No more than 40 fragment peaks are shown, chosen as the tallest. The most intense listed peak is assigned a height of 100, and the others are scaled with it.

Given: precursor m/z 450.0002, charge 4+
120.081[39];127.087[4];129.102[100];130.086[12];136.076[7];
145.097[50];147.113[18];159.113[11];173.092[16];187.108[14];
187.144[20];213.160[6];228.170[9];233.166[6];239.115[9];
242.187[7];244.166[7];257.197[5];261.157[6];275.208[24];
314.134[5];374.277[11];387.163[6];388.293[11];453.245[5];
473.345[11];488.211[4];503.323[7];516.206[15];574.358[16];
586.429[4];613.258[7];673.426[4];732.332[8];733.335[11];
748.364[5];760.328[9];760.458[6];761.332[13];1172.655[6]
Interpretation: TATITHPESVSVADLKK, 99%
Modified residues: none; Mass error: +2.1 ppm; Bond coverage: 9 of 16; Protein match: P-type Cu(2+) transporter (TDE_0008, Q73RS7)
Peak annotations:
129.102 → y1-H2O
130.086 → y1-NH3
145.097 → a2
147.113 → y1
173.092 → b2
257.197 → y2-H2O
275.208 → y2
314.134 → internal PES
388.293 → y3
453.245 → internal TITH
503.323 → y4
574.358 → y5
673.426 → y6
760.458 → y7
1172.655 → y11

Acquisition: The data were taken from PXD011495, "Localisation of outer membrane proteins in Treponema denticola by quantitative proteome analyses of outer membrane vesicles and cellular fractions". Sample from Treponema denticola ATCC 35405. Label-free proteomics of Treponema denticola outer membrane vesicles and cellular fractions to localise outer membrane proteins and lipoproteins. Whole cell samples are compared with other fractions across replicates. Recorded for this sample: strain: ATCC 35405. The protease used was trypsin. Instrument: Q Exactive, HCD.